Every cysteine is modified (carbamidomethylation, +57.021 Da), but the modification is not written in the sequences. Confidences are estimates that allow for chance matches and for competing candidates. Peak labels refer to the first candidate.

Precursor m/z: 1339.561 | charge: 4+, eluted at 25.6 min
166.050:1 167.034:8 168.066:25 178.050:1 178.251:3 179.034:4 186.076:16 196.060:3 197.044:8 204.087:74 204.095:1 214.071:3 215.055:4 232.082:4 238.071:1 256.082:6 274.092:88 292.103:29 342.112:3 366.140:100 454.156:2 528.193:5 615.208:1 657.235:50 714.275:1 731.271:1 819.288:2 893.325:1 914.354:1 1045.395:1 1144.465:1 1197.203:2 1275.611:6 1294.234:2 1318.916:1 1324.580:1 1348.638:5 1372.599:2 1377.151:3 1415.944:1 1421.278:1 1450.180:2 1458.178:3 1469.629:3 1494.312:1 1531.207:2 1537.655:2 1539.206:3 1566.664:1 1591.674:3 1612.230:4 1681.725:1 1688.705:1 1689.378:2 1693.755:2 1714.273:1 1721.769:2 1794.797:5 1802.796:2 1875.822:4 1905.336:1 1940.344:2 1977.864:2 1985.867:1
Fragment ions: 168.066: ox HexNAc-2H2O | 186.076: ox HexNAc-H2O | 204.087: ox HexNAc | 274.092: ox NeuAc-H2O | 292.103: ox NeuAc | 342.112: y(2) | 366.140: ox HexHexNAc | 528.193: ox Hex2HexNAc | 615.208: y(5) | 657.235: ox HexHexNAcNeuAc | 714.275: y(6) | 914.354: y(8) | 1045.395: y(9) | 1144.465: y(10) | 1275.611: Y1(2+) | 1348.638: Y1+Fuc(2+) | 1377.151: Y2(2+) | 1450.180: Y2+Fuc(2+) | 1458.178: Y3(2+) | 1539.206: Y4(2+)
Proposed peptides:
  LAGKPTHVN[Glycan:HexNAc5Hex6Fuc1NeuAc3]VSVVMAEVDGTCY with an M+1 precursor, 0.90
PTMs: an N-glycan of composition HexNAc5Hex6Fuc1NeuAc3 on N9
Chemical formula: C216H349N35O116S2
Monoisotopic mass: 5353.1928 Da
Explained intensity: 80%
Cleavages seen: 6 of 21
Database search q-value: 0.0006
From protein: Isoform 1 of Immunoglobulin heavy constant alpha 1 (IGHA1, P01876-1)
Residues: 332-353
Residues whose order the peaks leave open: L1-V12, A15-E16, D18-T20, C21-Y22

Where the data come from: Organism of origin: Homo sapiens. The peptides result from digestion with trypsin. Instrument: Orbitrap Fusion Lumos; fragmentation: HCD.